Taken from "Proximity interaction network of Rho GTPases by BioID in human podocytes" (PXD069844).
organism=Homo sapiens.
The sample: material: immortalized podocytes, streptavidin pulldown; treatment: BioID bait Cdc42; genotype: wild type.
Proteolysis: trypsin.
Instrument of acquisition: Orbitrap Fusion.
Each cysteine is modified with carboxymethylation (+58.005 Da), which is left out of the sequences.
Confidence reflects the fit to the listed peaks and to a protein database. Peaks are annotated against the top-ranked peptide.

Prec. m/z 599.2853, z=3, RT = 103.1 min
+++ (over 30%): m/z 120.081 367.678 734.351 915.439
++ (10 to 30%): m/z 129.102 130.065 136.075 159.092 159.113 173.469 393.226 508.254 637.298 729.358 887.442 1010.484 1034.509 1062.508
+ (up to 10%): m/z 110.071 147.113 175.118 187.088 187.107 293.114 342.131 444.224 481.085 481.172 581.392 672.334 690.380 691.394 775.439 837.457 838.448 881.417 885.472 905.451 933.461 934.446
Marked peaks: {"y6": 734.351, "immonium F": 120.081, "b8": 915.439, "y6²⁺": 367.678, "b7": 729.358, "immonium W": 159.092, "a8": 887.442, "y5": 637.298, "y3": 393.226, "a9": 1034.509, "y4": 508.254, "b9": 1062.508, "y7": 881.417, "y1": 175.118, "b6": 672.334, "PED internal": 342.131}
Best candidate: LRDGETGWFPEDFAR
Confidence: very strong
Modifications: none
Molecular formula: C81H114N22O25
Calculated monoisotopic mass: 1794.8325 Da
Error: +0.8 ppm
Share of listed intensity explained: 67%
Backbone bonds with an ion: 8 of 14
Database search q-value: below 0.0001